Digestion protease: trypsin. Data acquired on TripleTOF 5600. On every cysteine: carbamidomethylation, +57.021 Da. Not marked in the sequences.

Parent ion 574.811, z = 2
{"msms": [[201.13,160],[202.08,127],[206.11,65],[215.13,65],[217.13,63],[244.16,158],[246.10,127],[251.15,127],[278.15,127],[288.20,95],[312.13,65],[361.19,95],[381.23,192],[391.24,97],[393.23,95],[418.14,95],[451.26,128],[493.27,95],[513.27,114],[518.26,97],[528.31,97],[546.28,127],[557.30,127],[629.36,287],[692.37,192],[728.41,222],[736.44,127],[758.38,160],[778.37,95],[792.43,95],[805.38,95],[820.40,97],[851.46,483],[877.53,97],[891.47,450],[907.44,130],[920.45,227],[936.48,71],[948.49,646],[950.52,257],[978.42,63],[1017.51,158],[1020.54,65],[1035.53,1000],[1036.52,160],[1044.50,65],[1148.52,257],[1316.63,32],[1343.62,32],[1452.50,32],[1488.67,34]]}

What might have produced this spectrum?
ISGYVTHLMK
Chance of being right: 0.99
Other candidates: nothing close

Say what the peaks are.
278.15 y2, 391.24 y3, 451.26 int VTHL, 518.26 y9 2+, 728.41 y6, 758.38 b7, 891.47 y7, 948.49 y8, 1017.51 y9-H2O, 1035.53 y9

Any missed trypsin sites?
The peptide contains none.

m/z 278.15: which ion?
You are looking at y2 at m/z 278.15, which corresponds to the last 2 residues (MK), charge 1+.

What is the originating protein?
Small ribosomal subunit protein eS17 (RS17, C1BIC7), residues 50 to 59 (shared; other genes: 1).

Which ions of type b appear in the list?
b7.